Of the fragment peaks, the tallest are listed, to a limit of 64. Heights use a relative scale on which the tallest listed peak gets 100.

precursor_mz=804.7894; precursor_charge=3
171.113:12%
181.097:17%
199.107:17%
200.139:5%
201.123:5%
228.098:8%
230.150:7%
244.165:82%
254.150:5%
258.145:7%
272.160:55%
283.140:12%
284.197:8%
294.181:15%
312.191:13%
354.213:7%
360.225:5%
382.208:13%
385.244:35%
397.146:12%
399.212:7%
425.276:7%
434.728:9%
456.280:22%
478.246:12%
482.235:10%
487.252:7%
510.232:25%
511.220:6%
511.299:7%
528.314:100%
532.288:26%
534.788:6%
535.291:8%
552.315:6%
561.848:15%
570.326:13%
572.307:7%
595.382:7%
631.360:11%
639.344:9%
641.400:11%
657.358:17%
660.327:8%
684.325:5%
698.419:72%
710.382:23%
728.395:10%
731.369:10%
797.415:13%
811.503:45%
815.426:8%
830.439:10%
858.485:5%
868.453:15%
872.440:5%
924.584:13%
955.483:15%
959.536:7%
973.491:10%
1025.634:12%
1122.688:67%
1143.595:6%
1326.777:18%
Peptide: (cam)-TILANSASASIGFPTILGLPANVK
Match probability: 70%
Measured neutral mass: 2411.346 Da
Annotated peaks: 360.225 is y3 | 528.314 is y5 | 641.400 is y6 | 698.419 is y7 | 811.503 is y8 | 924.584 is y9 | 1025.634 is y10 | 1122.688 is y11 | 561.848 is y11 2+ | 1326.777 is y13 | 272.160 is b2 | 385.244 is b3 | 456.280 is b4 | 570.326 is b5 | 657.358 is b6 | 728.395 is b7 | 815.426 is b8 | 973.491 is b10 | 1143.595 is b12 | 254.150 is b2-H2O | 552.315 is b5-H2O | 639.344 is b6-H2O | 710.382 is b7-H2O | 797.415 is b8-H2O | 868.453 is b9-H2O | 955.483 is b10-H2O | 244.165 is a2 | 171.113 is int IG | 181.097 is int PT-H2O | 199.107 is int PT | 201.123 is int SI | 258.145 is int SIG | 283.140 is int PAN | 284.197 is int ILG | 294.181 is int PTI-H2O | 312.191 is int PTI | 382.208 is int PANV | 425.276 is int PTIL | 595.382 is int PTILGL

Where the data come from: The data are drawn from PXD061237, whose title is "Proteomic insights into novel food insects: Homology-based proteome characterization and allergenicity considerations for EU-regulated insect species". Sample details: material: dried whole insect powder. Digest: trypsin. The instrument was Q Exactive HF.